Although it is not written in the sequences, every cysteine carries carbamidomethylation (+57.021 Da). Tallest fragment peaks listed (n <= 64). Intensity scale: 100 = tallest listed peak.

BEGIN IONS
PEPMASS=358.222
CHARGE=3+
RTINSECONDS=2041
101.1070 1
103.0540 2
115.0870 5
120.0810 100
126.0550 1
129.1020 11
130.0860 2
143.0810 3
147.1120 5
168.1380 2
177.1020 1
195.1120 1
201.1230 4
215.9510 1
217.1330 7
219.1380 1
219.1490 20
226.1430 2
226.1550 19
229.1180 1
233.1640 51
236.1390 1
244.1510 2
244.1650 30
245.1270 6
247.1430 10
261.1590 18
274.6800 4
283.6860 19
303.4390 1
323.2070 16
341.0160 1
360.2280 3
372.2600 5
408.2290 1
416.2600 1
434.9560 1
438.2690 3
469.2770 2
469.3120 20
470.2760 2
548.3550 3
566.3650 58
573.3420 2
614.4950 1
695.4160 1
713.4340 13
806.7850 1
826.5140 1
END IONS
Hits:
  VFIFPPKPK - low
  VFLFPPKPK - low
Precursor neutral mass: 1071.644 Da
Peak assignments (best match): 101.1070 = imm K; 120.0810 = imm F; 129.1020 = y(1)-H2O; 130.0860 = y(1)-NH3; 147.1120 = y(1); 195.1120 = internal PP; 217.1330 = internal FP-CO; 219.1490 = a(2); 226.1550 = y(2)-H2O; 233.1640 = internal FI-CO; 244.1650 = y(2); 245.1270 = internal FP; 247.1430 = b(2); 261.1590 = internal FI; 283.6860 = y(5)++; 323.2070 = internal PPK; 360.2280 = b(3); 372.2600 = y(3); 408.2290 = internal FIF; 469.3120 = y(4); 470.2760 = internal FPPK; 566.3650 = y(5); 713.4340 = y(6); 826.5140 = y(7)

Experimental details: Peptides were generated by digestion with trypsin. Run on Q Exactive HF-X.